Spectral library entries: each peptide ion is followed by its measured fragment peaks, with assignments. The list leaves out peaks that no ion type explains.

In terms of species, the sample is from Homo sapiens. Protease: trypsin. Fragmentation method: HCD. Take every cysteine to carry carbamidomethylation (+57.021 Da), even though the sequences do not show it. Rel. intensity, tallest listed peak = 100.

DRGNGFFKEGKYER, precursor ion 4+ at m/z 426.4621
120.08 100 imm(F)
136.08 17 imm(Y)
175.12 24 y1
186.12 5 internal-GK
304.16 21 y2
326.67 17 y5 2+
352.85 7 y8 3+
382.19 14 y6-H2O 2+
391.19 4 y6 2+
405.21 5 internal-FKE
415.20 4 a4
421.95 4 prec-H2O 4+
422.21 21 prec-NH3 4+
422.46 30 prec-NH3 4+ isotope
443.20 7 b4
443.26 4 internal-KEGK
455.24 31 y7 2+
467.22 38 y3
472.22 6 a5
482.21 5 b5-H2O
500.22 50 b5
526.24 7 b9 2+
528.78 48 y8 2+
618.81 4 b11 2+
619.30 6 a6
622.32 16 y10-NH3 2+
630.26 7 b6-NH3
647.29 15 b6
652.34 21 y5
781.38 38 y6
How sure: 99%

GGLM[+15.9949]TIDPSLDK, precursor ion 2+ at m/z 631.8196
129.10 5 y1-H2O
130.09 2 y1-NH3
147.11 5 y1
185.09 4 internal-PS
197.13 2 internal-TI-H2O
200.14 3 a3
215.14 2 internal-TI
221.10 2 internal-M[+15.9949]T-CO
228.13 26 b3
231.08 2 internal-M[+15.9949]T-H2O
249.09 5 internal-M[+15.9949]T
261.13 3 internal-LM[+15.9949]
262.14 15 y2
300.12 2 internal-DPS
311.17 4 b4-CH4SO
344.16 2 internal-LM[+15.9949]T-H2O
362.17 3 internal-LM[+15.9949]T
375.17 9 b4
375.22 7 y3
412.22 4 b5-CH4SO
413.20 13 internal-IDPS
448.22 2 a5
458.21 7 b5-H2O
462.25 4 y4
476.22 3 b5
477.20 3 internal-M[+15.9949]TID
486.25 3 y9-CH4SO 2+
509.25 11 y9-H2O 2+
518.26 5 y9 2+
541.30 6 y5-H2O
559.31 100 y5
565.79 3 y10-H2O 2+
571.29 6 b6-H2O
622.81 2 prec-H2O 2+
623.32 3 prec-H2O 2+ isotope
640.33 3 b7-CH4SO
656.33 2 y6-H2O
674.34 30 y6
686.32 4 b7-H2O
787.42 21 y7
870.46 6 y8-H2O
888.47 35 y8
971.50 8 y9-CH4SO
1017.49 5 y9-H2O
1035.50 11 y9
How sure: 99%

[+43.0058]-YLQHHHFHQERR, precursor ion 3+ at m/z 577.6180
136.08 77 imm(Y)
166.11 10 y2 2+
175.12 74 y1
179.08 59 a1
207.08 41 b1
247.13 8 internal-HH-CO
275.12 27 internal-HH
285.13 8 internal-HF
320.16 19 b2
331.22 18 y2
363.19 17 y5 2+
428.55 22 y9 3+
436.73 20 y6 2+
496.74 14 y7-NH3 2+
497.25 16 y7-NH3 2+ isotope
505.26 60 y7 2+
508.93 19 y11 3+
565.27 26 y8-NH3 2+
571.29 10 y4-NH3
571.94 12 prec-NH3 3+
573.79 100 y8 2+
633.80 21 y9-NH3 2+
642.32 95 y9 2+
697.34 16 y10-H2O 2+
697.83 36 y10-NH3 2+
706.35 48 y10 2+
708.35 12 y5-NH3
725.38 10 y5
754.38 9 y11-NH3 2+
762.89 32 y11 2+
855.42 15 y6-NH3
872.45 8 y6
992.48 15 y7-NH3
1009.51 11 y7
How sure: 99%

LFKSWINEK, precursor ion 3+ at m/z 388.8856
120.08 34 imm(F)
129.10 100 y1-H2O
130.07 6 y2-NH3 2+
130.09 9 y1-NH3
147.11 13 y1
159.09 3 imm(W)
233.17 13 a2
258.14 10 y2-H2O
357.18 4 internal-INE
363.20 4 internal-FKS
373.17 10 y3-NH3
387.20 4 internal-SWI
444.24 7 y7-NH3 2+
452.75 25 y7 2+
486.26 3 y4-NH3
503.28 22 y4
517.28 6 y8-H2O 2+
517.78 7 y8-H2O 2+ isotope
526.28 21 y8 2+
634.37 4 a5
662.37 3 b5
689.37 16 y5
758.38 7 y6-H2O
776.40 92 y6
904.49 5 y7
How sure: 99%

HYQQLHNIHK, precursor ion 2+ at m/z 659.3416
110.07 100 imm(H)
129.10 8 y1-H2O
130.09 2 y1-NH3
136.07 2 imm(Y)
147.11 8 y1
251.15 2 internal-LH
266.16 15 y2-H2O
273.13 36 a2
284.17 30 y2
292.13 2 internal-YQ
301.13 53 b2
365.19 3 internal-LHN
397.25 3 y3
404.20 3 b6 2+
411.18 13 b3-H2O
429.18 6 b3
461.22 17 b7 2+
509.28 2 y8 2+
511.30 10 y4
517.76 7 b8 2+
557.24 8 b4
586.29 16 b9 2+
590.81 9 y9 2+
648.36 12 y5
650.34 24 prec-H2O 2+
670.33 11 b5
761.43 7 y6
807.38 8 b6
889.48 9 y7
921.43 16 b7
1000.53 14 y8-NH3
1017.55 16 y8
1034.52 31 b8
1180.62 15 y9
How sure: 99%